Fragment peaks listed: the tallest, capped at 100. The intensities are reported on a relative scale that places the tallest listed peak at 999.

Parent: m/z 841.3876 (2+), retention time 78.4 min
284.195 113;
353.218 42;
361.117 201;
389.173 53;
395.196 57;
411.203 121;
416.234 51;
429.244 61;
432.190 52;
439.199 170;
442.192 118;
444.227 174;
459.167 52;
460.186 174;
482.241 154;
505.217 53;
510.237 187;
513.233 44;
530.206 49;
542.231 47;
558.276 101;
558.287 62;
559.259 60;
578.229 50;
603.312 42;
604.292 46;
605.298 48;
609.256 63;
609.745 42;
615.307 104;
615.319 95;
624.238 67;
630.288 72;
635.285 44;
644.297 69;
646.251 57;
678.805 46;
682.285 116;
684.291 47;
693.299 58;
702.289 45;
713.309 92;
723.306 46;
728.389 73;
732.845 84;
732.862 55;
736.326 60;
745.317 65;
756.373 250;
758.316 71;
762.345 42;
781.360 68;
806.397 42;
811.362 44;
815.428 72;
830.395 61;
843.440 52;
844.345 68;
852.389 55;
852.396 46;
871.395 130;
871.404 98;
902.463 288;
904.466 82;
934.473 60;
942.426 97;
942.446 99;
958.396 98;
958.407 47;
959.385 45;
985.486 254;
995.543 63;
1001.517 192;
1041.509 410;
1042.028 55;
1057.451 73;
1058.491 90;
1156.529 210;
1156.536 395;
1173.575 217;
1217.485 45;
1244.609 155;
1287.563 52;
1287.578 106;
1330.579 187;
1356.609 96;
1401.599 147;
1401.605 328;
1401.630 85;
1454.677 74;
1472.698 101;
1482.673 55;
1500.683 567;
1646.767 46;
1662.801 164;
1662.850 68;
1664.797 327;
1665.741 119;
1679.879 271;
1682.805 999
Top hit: GILC(+57.02)GGPTDAVDMNVY
Estimated probability: 99%
Runners-up: none in contention
Molecular formula: C71H112N18O25S2 | Error: +7.1 ppm | Intensity explained: 27% | Protein: Uncharacterized protein (A0A6M4B9K2) | Residues: 334-349 | Precursor neutral mass: 1680.761 Da | Residues whose order the peaks leave open: G1-L3, P7-T8
Identified fragments:
284.195 b_3+
361.117 int(DMN)
395.196 y_3+
416.234 a_4+
444.227 b_4+
460.186 int(VDMN)
558.276 b_6+
624.238 y_5-NH3+
723.306 y_6-NH3+
756.373 b_8+
811.362 y_7+
871.395 b_9+
942.426 b_10+
1041.509 b_11+
1156.529 b_12+
1287.578 b_13+
1401.605 b_14+
1482.673 b_15-H2O+
1500.683 b_15+

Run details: Digestion: trypsin. Spectra were acquired on timsTOF HT.